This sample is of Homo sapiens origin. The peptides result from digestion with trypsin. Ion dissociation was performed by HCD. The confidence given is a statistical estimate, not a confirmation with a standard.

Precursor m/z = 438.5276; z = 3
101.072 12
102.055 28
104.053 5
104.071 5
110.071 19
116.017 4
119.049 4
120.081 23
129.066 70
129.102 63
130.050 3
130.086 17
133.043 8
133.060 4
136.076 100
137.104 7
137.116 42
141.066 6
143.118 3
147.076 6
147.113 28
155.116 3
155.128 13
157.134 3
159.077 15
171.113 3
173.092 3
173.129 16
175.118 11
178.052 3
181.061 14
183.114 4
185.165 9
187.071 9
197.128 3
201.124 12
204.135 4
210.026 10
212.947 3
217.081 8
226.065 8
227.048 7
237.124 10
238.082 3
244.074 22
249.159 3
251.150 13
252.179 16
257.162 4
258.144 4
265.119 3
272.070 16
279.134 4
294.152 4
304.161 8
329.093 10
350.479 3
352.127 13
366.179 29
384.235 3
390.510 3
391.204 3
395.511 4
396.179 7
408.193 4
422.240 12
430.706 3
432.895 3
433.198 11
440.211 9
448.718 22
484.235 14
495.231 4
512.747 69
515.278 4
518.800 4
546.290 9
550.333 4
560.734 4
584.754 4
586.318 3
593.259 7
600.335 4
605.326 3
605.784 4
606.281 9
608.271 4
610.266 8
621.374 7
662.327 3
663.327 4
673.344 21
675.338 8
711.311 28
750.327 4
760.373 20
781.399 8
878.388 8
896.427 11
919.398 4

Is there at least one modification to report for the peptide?
Yes. The peptide carries the following: carbamidomethylation on C2 and carbamidomethylation on C6.

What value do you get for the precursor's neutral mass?
The m/z less the proton mass (1.00728), all multiplied by 3, is 1312.561 Da.

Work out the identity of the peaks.
y1	147.113
y3	422.240
y4	550.333
y5	621.374
y6	781.399
y6(2+)	391.204
y7	896.427
y7(2+)	448.718
y8(2+)	484.235
y9(2+)	512.747
y10(3+)	395.511
y1-H2O	129.102
y1-NH3	130.086
y2-H2O	257.162
y2-NH3	258.144
b2-H2O	272.070
b3-H2O	329.093
a1	102.055
imm(Q)	101.072
imm(F)	120.081
imm(C(cam))	133.043

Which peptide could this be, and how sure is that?
EC[+57.0215]GADC[+57.0215]AKFQK
Reliability: high
Close rivals: none in contention